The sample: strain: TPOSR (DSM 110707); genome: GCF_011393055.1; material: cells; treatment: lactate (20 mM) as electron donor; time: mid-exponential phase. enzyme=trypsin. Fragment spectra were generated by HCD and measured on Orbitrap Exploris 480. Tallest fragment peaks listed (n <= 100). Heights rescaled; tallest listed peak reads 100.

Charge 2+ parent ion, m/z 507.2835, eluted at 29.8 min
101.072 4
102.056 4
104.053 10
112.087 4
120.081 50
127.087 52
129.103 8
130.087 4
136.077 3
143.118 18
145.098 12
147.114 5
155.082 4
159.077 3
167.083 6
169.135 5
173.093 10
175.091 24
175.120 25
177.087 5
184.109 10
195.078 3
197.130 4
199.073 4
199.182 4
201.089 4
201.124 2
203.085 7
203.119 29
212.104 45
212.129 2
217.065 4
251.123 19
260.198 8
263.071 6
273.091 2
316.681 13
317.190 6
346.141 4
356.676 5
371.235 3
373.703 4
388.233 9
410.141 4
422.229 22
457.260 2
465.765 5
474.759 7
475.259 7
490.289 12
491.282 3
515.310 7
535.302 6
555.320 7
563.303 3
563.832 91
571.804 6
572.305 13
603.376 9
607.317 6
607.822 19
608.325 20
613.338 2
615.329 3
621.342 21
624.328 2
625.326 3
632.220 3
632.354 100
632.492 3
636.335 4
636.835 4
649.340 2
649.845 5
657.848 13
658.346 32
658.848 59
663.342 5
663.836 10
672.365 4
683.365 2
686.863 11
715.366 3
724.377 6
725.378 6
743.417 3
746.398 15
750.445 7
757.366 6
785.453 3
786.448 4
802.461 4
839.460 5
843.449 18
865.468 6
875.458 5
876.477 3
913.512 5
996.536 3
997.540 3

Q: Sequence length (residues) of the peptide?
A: It has 10 residues.

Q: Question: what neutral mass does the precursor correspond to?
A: 1012.552 Da, i.e. (m/z − 1.00728) × 2.

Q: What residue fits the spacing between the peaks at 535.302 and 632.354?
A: The peaks are 97.052 apart, matching proline (P) with residue mass 97.053.

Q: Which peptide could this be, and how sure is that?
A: GLPNPFAAAR
Estimated confidence: very high

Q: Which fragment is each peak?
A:
| m/z | ion |
|---|---|
| 112.087 | immonium R-NH3 |
| 120.081 | immonium F |
| 143.118 | a2 |
| 175.120 | y1 |
| 316.681 | y6²⁺ |
| 373.703 | y7²⁺ |
| 388.233 | y4 |
| 422.229 | y8²⁺ |
| 535.302 | y5 |
| 608.325 | b6-H2O |
| 615.329 | y6-NH3 |
| 632.354 | y6 |
| 746.398 | y7 |
| 843.449 | y8 |

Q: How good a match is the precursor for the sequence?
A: Expected m/z 507.2800; deviation +6.9 ppm.

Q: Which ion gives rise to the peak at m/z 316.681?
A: The peak at m/z 316.681 is y6²⁺: the last 6 residues (PFAAAR), charge 2+.